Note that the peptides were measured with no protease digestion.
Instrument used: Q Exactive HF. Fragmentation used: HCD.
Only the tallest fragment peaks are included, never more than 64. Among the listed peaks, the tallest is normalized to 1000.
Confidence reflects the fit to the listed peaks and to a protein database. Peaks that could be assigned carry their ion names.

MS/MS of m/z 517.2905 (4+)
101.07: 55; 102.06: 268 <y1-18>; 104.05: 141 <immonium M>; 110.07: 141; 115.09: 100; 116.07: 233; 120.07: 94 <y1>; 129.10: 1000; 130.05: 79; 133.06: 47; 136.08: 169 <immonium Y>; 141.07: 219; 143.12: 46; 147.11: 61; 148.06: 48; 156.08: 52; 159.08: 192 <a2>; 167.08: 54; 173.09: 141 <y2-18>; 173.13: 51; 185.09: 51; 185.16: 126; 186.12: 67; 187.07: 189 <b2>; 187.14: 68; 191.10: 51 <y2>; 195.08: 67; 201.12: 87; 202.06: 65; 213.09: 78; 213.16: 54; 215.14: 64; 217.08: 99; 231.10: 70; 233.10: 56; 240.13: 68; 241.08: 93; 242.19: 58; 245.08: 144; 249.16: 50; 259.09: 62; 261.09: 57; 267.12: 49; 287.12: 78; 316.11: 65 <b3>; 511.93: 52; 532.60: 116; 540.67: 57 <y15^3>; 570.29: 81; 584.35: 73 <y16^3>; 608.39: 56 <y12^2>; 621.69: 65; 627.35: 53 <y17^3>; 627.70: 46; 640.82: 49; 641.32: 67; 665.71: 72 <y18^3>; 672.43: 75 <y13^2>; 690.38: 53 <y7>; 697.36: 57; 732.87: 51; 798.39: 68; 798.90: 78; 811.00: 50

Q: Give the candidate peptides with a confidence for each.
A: ADEMYLKGKLVKKEGGKAT
P(correct): 99%
Not ruled out: none found

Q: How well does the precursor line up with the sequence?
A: Computed m/z 517.2883, giving +4.2 ppm error.